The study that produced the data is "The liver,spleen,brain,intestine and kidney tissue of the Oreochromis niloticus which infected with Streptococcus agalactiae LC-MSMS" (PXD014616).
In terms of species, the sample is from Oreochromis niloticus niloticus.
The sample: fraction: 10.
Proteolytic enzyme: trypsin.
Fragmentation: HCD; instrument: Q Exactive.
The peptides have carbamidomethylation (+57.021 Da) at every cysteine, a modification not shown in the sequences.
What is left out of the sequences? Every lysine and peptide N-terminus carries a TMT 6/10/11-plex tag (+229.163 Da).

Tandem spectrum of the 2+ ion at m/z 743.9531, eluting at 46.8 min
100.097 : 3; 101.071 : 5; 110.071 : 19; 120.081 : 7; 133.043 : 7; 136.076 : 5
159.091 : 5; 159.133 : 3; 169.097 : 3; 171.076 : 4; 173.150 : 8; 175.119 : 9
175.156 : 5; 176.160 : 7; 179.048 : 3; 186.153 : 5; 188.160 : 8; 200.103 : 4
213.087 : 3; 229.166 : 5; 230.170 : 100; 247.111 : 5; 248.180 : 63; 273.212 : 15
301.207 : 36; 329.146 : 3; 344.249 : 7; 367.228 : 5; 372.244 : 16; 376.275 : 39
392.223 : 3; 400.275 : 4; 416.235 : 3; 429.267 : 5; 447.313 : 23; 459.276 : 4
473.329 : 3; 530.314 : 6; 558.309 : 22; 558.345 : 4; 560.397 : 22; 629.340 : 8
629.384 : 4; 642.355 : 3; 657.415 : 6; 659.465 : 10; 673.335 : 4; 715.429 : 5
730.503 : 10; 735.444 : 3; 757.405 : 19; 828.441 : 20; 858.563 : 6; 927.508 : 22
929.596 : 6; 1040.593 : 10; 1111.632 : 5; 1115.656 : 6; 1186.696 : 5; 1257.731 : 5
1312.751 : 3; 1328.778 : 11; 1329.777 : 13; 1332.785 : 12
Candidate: AAGEAQAVLAK - 0.99
Chemical formula: C60[13C]8H117N15[15N]2O19; Precursor mass error: -0.3 ppm; Intensity explained: 62%; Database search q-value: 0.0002; Protein: Stomatin-like protein 2, mitochondrial (STOML2, I3K5R5); Residues: 244-254; Observed mass: 1485.892 Da
Labelled peaks:
| m/z | ion |
|---|---|
| 376.275 | y1+ +K |
| 447.313 | y2+ +A |
| 560.397 | y3+ +L |
| 659.465 | y4+ +V |
| 730.503 | y5+ +A |
| 858.563 | y6+ +Q |
| 929.596 | y7+ +A |
| 1115.656 | y9+ +GE |
| 1186.696 | y10+ +A |
| 301.207 | b1+ +A |
| 372.244 | b2+ +A |
| 429.267 | b3+ +G |
| 558.309 | b4+ +E |
| 629.340 | b5+ +A |
| 757.405 | b6+ +Q |
| 828.441 | b7+ +A |
| 927.508 | b8+ +V |
| 1040.593 | b9+ +L |
| 1111.632 | b10+ +A |
| 273.212 | a1+ |
| 344.249 | a2+ |
| 530.314 | a4+ |
| 735.444 | precursor-NH3++ |
| 200.103 | int AQ |
| 329.146 | int EAQ |
| 101.071 | immonium Q |
| 230.170 | cleaved tag |